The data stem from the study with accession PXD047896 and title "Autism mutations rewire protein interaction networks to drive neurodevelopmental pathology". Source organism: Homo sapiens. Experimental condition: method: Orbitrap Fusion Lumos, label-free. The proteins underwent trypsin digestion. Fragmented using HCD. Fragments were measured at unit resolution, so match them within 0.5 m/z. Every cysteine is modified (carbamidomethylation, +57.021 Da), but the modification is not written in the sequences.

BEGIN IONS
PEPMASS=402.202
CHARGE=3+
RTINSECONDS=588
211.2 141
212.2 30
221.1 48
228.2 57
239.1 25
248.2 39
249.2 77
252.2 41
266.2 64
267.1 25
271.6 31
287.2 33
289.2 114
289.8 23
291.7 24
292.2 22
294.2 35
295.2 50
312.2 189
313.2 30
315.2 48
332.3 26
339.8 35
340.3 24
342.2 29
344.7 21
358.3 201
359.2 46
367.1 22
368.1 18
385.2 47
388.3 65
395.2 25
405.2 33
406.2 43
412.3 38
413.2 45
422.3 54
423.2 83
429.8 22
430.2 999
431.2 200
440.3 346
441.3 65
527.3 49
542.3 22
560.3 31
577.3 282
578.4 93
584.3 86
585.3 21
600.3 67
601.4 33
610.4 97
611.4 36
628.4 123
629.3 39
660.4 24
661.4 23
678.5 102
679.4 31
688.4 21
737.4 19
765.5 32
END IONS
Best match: ARSDPTHQHR (0.99)
Mods: none
Chemical formula: C48H77N21O16
Bond coverage: 7 of 9
Protein: Dual specificity tyrosine-phosphorylation-regulated kinase 1A (DYRK1A, Q13627)
Location: 527-536
Species: Homo sapiens
Measured neutral mass: 1203.584 Da
Residues whose order the peaks leave open: A1-R2, H9-R10
Assignments:
211.2: b2-NH3
228.2: b2
287.2: a3
289.2: y4++
312.2: y2
315.2: b3
412.3: b4-H2O
413.2: b4-NH3
423.2: y3-NH3
430.2: b4
431.2: b4 13C
440.3: y3
441.3: y3 13C
527.3: b5
577.3: y4
578.4: y4 13C
610.4: b6-H2O
628.4: b6
629.3: b6 13C
678.5: y5
679.4: y5 13C